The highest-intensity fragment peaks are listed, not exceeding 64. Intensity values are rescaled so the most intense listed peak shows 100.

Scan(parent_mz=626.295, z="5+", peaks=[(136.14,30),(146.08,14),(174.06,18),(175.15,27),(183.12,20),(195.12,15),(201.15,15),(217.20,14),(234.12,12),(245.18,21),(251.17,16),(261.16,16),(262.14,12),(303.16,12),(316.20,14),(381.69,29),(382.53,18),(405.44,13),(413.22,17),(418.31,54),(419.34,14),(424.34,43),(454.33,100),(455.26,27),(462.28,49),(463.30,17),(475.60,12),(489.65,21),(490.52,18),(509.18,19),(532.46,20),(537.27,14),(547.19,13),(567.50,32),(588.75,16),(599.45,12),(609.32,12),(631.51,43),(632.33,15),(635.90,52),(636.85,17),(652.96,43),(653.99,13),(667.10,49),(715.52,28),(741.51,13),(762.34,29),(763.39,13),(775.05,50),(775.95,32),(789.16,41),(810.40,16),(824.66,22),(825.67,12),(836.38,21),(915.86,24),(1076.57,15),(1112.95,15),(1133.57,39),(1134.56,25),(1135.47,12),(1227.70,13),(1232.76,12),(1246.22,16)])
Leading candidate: no confident match

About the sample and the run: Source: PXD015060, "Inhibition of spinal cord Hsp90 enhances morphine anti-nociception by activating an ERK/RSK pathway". Sample from Mus musculus. Sample conditions: material: spinal cord lysate; extract: SDS-PAGE gel slice, in-gel trypsin digest. MS instrument: Orbitrap Fusion Lumos. Fragment masses are of low resolution, good to about 0.5 m/z.